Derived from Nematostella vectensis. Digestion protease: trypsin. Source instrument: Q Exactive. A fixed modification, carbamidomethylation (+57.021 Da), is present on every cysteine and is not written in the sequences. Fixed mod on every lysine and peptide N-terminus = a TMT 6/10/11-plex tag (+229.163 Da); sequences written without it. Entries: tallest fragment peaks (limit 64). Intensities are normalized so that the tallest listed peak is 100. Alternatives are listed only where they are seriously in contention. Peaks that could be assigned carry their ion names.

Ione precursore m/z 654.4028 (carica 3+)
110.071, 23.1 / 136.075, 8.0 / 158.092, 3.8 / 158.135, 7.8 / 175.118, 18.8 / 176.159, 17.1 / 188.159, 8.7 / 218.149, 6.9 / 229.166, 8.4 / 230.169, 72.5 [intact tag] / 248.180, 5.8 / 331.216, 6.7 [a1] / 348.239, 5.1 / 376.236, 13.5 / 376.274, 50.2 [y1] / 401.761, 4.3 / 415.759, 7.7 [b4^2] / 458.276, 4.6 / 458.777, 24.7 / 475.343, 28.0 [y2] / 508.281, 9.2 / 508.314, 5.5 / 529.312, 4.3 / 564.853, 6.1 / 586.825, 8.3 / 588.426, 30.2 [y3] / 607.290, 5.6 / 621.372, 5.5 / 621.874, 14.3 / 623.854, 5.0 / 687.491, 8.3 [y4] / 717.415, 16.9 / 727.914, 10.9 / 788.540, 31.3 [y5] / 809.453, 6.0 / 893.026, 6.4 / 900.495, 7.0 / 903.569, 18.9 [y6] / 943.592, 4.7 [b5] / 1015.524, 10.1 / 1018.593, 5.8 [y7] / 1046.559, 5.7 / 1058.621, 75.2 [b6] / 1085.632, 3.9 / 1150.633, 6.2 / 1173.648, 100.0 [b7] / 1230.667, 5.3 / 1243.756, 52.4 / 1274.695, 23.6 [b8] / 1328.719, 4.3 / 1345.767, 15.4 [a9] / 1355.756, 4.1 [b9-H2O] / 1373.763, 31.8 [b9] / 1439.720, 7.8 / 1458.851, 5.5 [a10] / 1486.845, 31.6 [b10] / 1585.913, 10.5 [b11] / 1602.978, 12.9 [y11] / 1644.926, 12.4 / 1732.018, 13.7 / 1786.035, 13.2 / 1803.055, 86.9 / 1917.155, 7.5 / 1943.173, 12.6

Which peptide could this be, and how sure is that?
EGGKLDDTVLVK, probability 99%

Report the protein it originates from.
T-complex protein 1 subunit epsilon (NEMVEDRAFT_v1g233945, A7RGP0), residues 221 to 232 (shared; other genes: 1).

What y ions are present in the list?
y1, y2, y3, y4, y5, y6, y7 and y11.